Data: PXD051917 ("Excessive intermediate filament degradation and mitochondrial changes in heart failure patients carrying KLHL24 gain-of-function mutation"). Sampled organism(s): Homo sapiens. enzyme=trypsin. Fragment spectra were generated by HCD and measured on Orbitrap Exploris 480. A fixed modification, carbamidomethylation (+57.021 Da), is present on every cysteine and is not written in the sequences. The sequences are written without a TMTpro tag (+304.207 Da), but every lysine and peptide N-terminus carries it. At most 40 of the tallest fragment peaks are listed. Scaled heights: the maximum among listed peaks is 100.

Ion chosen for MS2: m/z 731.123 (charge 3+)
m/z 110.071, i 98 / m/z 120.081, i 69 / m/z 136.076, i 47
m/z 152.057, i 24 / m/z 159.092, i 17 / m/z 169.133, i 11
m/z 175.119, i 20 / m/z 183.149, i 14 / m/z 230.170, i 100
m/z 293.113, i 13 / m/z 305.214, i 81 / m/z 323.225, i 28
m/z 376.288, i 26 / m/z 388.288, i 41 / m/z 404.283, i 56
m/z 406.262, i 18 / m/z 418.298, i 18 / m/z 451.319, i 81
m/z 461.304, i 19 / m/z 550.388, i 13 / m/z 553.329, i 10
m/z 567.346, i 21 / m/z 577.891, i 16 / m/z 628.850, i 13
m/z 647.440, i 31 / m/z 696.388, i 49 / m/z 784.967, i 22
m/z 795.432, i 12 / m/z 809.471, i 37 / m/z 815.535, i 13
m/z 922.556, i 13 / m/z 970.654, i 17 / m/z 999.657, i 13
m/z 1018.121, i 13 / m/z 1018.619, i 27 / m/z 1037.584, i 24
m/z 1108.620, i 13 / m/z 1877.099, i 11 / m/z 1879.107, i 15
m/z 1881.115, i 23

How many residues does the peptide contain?
The peptide has 11 residues.

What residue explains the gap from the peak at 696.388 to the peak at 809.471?
A residue mass of 113.084, that of leucine or isoleucine (L/I), matches the observed gap of 113.083.

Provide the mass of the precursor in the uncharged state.
The value is 2190.347 Da, the product of (m/z − 1.00728) and 3.

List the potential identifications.
1. VYELIDALSKK (99%)

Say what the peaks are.
Y immonium 136.076
intact tag 305.214
a1+ 376.288
b1+ 404.283
y1+ 451.319
b2+ 567.346
y5++ 577.891
b3+ 696.388
b4+ 809.471
b5+ 922.556
y3+ 970.654
b6+ 1037.584
b7+ 1108.620

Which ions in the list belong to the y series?
y1, y3 and y5.